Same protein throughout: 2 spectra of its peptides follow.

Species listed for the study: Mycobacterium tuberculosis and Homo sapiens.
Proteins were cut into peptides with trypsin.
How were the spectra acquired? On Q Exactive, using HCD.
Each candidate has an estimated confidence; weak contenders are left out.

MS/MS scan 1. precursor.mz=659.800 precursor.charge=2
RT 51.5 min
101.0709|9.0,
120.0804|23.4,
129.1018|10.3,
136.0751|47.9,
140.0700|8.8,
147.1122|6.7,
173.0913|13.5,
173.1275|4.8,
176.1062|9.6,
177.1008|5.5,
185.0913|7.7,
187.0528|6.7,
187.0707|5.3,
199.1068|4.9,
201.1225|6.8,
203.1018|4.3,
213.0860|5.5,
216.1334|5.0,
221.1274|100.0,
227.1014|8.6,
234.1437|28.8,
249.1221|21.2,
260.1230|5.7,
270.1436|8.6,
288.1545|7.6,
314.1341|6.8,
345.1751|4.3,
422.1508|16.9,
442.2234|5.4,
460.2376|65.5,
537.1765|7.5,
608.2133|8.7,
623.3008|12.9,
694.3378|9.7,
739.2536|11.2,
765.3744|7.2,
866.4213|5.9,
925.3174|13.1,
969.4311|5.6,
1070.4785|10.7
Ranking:
1) TFTCTAAYPESK, 99%
Peak identities: [(120.0804, "imm. F"), (129.1018, "y1-H2O"), (136.0751, "imm. Y"), (147.1122, "y1"), (173.0913, "int TA"), (199.1068, "int PE-CO"), (216.1334, "y2-H2O"), (221.1274, "a2"), (227.1014, "int PE"), (234.1437, "y2"), (249.1221, "b2"), (314.1341, "int PES"), (345.1751, "y3-H2O"), (442.2234, "y4-H2O"), (460.2376, "y4"), (623.3008, "y5"), (694.3378, "y6"), (765.3744, "y7"), (866.4213, "y8"), (969.4311, "y9"), (1070.4785, "y10")]

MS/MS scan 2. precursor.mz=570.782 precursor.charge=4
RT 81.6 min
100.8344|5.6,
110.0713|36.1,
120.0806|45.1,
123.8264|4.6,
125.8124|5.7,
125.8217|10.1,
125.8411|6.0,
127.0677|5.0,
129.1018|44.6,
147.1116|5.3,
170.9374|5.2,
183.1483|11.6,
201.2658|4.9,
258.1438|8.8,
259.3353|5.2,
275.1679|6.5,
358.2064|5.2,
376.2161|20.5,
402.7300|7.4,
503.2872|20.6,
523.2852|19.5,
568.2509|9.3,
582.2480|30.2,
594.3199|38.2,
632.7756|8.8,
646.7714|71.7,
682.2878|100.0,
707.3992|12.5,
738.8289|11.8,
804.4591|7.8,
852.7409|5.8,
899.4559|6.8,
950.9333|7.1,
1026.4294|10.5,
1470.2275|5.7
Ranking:
1) KGDTFSCMVGHEALPLAFTQK, 99%
Peak identities: [(110.0713, "imm. H"), (120.0806, "imm. F"), (129.1018, "y1-H2O"), (147.1116, "y1"), (258.1438, "y2-NH3"), (275.1679, "y2"), (358.2064, "y3-H2O"), (376.2161, "y3"), (402.7300, "y7²⁺"), (523.2852, "y4"), (582.2480, "b11²⁺"), (594.3199, "y5"), (646.7714, "b12²⁺"), (682.2878, "b13²⁺"), (707.3992, "y6"), (738.8289, "b14²⁺"), (804.4591, "y7"), (1026.4294, "b10")]

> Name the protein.
Immunoglobulin heavy constant alpha 1 (IGHA1, P01876, Homo sapiens).

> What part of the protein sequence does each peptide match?
TFTCTAAYPESK (201-212), KGDTFSCMVGHEALPLAFTQK (307-327).

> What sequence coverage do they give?
They cover 33 of 398 residues (8%).